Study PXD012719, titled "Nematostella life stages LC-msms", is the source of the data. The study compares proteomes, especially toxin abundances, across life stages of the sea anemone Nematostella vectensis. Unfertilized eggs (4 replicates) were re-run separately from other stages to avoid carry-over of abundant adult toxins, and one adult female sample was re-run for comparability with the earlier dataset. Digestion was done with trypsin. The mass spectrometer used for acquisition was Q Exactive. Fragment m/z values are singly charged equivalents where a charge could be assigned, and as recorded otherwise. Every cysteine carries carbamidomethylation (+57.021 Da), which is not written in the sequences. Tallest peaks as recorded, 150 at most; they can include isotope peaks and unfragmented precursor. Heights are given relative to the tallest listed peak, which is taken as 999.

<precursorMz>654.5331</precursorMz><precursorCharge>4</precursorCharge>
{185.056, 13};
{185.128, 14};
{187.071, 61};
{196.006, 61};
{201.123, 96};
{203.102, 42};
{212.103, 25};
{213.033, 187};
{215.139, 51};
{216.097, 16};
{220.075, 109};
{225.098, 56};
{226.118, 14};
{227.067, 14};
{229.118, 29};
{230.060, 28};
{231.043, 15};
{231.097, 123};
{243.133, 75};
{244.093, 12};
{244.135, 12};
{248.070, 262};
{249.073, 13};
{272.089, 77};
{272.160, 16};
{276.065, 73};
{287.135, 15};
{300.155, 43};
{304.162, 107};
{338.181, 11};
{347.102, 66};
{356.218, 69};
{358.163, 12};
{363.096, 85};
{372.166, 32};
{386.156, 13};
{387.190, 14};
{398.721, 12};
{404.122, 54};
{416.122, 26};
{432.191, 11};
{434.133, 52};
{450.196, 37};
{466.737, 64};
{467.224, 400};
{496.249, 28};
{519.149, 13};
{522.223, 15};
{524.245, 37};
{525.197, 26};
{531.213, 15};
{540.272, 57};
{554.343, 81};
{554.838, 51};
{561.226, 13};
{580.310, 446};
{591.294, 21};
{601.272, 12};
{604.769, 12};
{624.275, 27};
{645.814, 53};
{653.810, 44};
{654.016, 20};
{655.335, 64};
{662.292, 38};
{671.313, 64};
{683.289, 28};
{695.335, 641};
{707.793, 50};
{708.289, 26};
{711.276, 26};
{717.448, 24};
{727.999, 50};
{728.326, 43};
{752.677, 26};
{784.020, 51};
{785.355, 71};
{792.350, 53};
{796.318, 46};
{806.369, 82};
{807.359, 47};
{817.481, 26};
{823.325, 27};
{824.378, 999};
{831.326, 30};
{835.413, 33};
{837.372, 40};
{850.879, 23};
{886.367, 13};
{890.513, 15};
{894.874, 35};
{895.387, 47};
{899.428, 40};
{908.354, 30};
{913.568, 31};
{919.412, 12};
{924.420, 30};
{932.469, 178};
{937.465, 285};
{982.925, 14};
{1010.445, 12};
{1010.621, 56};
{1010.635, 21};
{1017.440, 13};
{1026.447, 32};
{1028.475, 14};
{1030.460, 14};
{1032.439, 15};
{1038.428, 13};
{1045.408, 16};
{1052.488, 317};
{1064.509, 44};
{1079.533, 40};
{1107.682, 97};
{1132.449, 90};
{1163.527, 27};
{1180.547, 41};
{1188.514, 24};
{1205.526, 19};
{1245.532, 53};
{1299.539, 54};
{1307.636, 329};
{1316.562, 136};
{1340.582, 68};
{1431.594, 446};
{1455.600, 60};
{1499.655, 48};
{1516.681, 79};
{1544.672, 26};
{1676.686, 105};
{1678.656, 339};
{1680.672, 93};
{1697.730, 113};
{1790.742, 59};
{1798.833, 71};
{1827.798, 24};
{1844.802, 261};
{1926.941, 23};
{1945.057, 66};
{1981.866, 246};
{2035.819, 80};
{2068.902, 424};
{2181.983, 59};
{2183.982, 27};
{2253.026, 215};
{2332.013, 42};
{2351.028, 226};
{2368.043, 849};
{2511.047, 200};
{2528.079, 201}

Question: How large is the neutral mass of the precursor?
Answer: That works out to 2614.103 Da: (m/z − 1.00728) × 4.

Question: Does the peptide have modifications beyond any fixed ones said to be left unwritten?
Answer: Negative.

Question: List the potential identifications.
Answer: SCDALSHFNKDCQDIEDLYER [0.99]

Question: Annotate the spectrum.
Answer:
824.378  y6
2368.043  y19
695.335  y5
580.310  y4
2068.902  y16
467.224  y3
1678.656  b14
1052.488  y8
937.465  y7
248.070  b2
1844.802  y14
1981.866  y15
2351.028  y19-NH3
2253.026  y18
2528.079  y20
2511.047  y20-NH3
1697.730  y13
220.075  a2
304.162  y2
201.123  int. LS
363.096  b3
806.369  y6-H2O
2035.819  b17
243.133  int. IE
276.065  int. CD
1340.582  y10
347.102  int. CDA
187.071  int. DA
1455.600  y11
2181.983  y17
225.098  int. SH
404.122  int. DCQ
792.350  y12++
434.133  b4
215.139  int. IE-CO
727.999  y17+++
300.155  int. DAL
1180.547  y9
450.196  y3-NH3
372.166  int. SHF
1026.447  y16-NH3++
831.326  b14-NH3++
229.118  int. DI
230.060  b2-H2O
1163.527  y9-NH3
416.122  b4-H2O
1827.798  y14-NH3
216.097  int. QD-CO
272.160  int. ALS
287.135  y2-NH3
387.190  int. DALS
982.925  y15-NH3++
185.128  int. AL
386.156  b7++
249.073  b2 M+1
519.149  int. DCQD
244.093  int. QD
244.135  int. IE M+1
358.163  int. DIE
338.181  int. LSH

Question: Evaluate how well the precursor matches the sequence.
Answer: Theoretical m/z 654.5339; mass error -1.2 ppm.

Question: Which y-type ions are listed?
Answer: y2, y3, y4, y5, y6, y7, y8, y9, y10, y11, y12, y13, y14, y15, y16, y17, y18, y19 and y20.